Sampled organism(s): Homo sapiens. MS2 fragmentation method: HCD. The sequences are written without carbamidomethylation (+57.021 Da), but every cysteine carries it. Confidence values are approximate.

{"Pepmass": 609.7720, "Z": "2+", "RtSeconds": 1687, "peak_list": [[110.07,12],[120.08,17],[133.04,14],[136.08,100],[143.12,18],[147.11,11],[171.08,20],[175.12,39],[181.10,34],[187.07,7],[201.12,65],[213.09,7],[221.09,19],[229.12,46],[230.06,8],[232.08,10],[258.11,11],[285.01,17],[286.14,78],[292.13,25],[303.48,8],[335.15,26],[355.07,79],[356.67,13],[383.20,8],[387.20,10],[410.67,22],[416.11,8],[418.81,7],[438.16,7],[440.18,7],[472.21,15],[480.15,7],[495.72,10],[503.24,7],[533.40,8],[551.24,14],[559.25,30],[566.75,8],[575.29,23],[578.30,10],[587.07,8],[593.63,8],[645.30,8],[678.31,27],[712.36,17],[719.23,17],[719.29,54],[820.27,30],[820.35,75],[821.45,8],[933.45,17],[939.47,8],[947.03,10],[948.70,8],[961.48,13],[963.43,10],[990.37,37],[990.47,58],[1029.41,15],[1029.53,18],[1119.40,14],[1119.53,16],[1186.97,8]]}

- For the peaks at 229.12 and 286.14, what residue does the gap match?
  Difference 57.02, in line with glycine (G) (residue mass 57.02).

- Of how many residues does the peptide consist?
  Peptide length = 10 residues.

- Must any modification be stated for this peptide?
  Nope.

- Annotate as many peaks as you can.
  {"b3": 286.14, "a2": 201.12, "b2": 229.12, "y1": 175.12, "y4": 559.25, "y2": 335.15, "y6(2+)": 410.67, "y3": 472.21, "imm. C(cam)": 133.04, "y9-H2O(2+)": 551.24, "imm. H": 110.07, "y8(2+)": 495.72}

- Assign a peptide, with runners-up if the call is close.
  {"VEGLTCSHCR": "99%"}

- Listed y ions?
  y1, y2, y3, y4, y6 and y8.